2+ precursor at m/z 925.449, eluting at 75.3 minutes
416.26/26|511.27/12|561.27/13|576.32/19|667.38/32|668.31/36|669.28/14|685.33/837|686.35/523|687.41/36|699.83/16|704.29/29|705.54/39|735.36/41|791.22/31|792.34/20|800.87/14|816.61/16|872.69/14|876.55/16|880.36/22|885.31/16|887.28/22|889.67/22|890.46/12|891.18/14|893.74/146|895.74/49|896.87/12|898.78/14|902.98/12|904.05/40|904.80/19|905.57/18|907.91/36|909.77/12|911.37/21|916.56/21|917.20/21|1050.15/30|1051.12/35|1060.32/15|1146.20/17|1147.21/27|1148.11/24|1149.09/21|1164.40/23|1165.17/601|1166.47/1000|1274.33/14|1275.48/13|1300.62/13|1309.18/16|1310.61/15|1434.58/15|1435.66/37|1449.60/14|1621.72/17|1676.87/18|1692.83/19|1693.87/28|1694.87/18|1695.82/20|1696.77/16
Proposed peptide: (+229.16)-WC(+57.02)QSMQDPSVNLR - very high
Mods: a TMT 6/10/11-plex tag on the N-terminus and carbamidomethylation on C2 | Theoretical neutral mass: 1848.8814 Da | Cleavages seen: 5 of 12 | Organism: Homo sapiens | Stretches of unproven order: C2-Q3, M5-Q6, P8-R13
Annotation:
b1 416.26
y6-H2O 667.38
y6-NH3 668.31
y6-NH3 isotope 669.28
y6 685.33
b3 704.29
b4 791.22
b4 isotope 792.34
y8-NH3 911.37
p-H2O++ 916.56
b6 1050.15
b7-H2O 1147.21
b7-H2O isotope 1148.11
b7 1165.17

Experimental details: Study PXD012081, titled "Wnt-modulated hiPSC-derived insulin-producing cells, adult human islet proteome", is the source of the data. Organism of origin: Homo sapiens. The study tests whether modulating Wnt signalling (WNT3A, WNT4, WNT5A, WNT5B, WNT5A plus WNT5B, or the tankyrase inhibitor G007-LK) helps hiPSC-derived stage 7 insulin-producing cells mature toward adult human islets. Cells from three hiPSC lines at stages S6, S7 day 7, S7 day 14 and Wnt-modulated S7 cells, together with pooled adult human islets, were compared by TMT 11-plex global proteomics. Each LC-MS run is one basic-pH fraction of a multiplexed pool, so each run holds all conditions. Sample conditions: run type: fraction series; material: hiPSC-derived pancreatic endocrine cells and adult pancreatic islets (mixed in TMT pool); extract: basic pH reversed-phase peptide fraction. Enzymatic digestion was performed using trypsin. Fragmentation by CID; spectra measured on Orbitrap Fusion. Expect fragment mass errors of up to 0.5 m/z.